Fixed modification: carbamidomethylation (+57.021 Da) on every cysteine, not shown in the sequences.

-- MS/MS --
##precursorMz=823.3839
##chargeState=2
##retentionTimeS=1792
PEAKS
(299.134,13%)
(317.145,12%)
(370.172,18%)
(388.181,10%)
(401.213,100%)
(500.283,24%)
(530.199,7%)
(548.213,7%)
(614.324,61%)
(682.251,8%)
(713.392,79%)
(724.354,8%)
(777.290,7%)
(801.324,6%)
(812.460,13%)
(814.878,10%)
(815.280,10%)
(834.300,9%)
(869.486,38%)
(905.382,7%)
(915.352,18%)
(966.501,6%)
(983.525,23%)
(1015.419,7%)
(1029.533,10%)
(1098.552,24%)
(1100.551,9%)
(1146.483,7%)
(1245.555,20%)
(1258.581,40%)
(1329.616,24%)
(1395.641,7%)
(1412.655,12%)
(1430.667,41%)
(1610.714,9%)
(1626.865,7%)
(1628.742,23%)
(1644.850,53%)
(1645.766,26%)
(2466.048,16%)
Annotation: 401.213 y3 +PER, 500.283 y4 +V, 614.324 y5 +N, 713.392 y6 +V, 812.460 y7 +V, 869.486 y8 +G, 983.525 y9 +N, 1098.552 y10 +D, 1258.581 y11 +C, 1329.616 y12 +A, 1430.667 y13 +T, 317.145 b3 +SQT, 388.181 b4 +A, 548.213 b5 +C, 834.300 b8 +DNG, 1146.483 b11 +VVN, 1245.555 b12 +V, 966.501 y9-NH3, 1412.655 y13-H2O, 299.134 b3-H2O, 370.172 b4-H2O, 530.199 b5-H2O, 915.352 b9-H2O, 1015.419 b10-NH3, 1645.766 precursor
Peptide call: SQTACDNGVVNVPER - high, 99%
PTMs: only the fixed ones | Cleavages seen: 11 of 14 | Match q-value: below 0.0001 | Neutral mass: 1644.753 Da | Order not shown by the fragments: S1-Q2, P13-R15

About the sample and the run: Protease for the digest: trypsin. Data acquired on timsTOF Pro.